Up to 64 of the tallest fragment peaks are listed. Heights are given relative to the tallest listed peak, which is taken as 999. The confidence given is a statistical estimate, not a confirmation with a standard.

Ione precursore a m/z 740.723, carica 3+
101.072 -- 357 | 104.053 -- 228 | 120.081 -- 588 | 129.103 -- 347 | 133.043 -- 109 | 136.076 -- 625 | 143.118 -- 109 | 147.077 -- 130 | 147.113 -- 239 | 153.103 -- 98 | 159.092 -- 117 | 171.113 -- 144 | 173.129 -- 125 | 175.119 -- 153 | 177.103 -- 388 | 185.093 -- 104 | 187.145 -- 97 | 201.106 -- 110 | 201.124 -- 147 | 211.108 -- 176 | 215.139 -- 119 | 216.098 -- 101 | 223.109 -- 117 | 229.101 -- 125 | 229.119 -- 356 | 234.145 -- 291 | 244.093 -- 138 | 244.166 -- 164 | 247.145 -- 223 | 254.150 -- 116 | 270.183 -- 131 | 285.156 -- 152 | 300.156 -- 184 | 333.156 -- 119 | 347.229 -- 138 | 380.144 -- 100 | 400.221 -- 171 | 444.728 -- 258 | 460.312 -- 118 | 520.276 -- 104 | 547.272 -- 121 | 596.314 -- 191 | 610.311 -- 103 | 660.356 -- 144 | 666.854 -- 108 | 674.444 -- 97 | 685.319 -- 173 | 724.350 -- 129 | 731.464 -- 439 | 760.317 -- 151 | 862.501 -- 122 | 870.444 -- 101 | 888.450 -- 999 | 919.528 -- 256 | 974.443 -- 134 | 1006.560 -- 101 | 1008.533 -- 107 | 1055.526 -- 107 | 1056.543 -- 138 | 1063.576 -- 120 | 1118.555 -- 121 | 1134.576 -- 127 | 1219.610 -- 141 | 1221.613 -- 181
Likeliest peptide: KKQEGLSPMGYLPMLEVDGK
Probability: 0.90
Intensity explained: 39%
Backbone bonds with an ion: 8 of 19
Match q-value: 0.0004
Observed mass: 2219.147 Da
Order not fixed by the main ion series: Q3-M9, P13-M14, E16-G19
Interpreted peaks: [(888.45, "y8"), (136.08, "imm Y"), (101.07, "imm Q"), (129.10, "b2 2+"), (444.73, "y8 2+"), (147.11, "y1"), (104.05, "imm M"), (300.16, "EGL internal"), (1221.61, "y11"), (685.32, "PMLEVD internal"), (400.22, "y4-H2O"), (660.36, "y6"), (1219.61, "b11"), (1056.54, "b10"), (547.27, "y5"), (201.11, "y4-NH3 2+"), (666.85, "b12 2+"), (610.31, "b11 2+"), (870.44, "y8-H2O")]

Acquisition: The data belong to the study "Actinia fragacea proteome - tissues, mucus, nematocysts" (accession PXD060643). Sample: Actinia fragacea. Sample details: extract: SDT buffer protein extract, trypsin digest. Proteolysis: trypsin. Acquisition details: instrument Q Exactive HF, fragmentation HCD.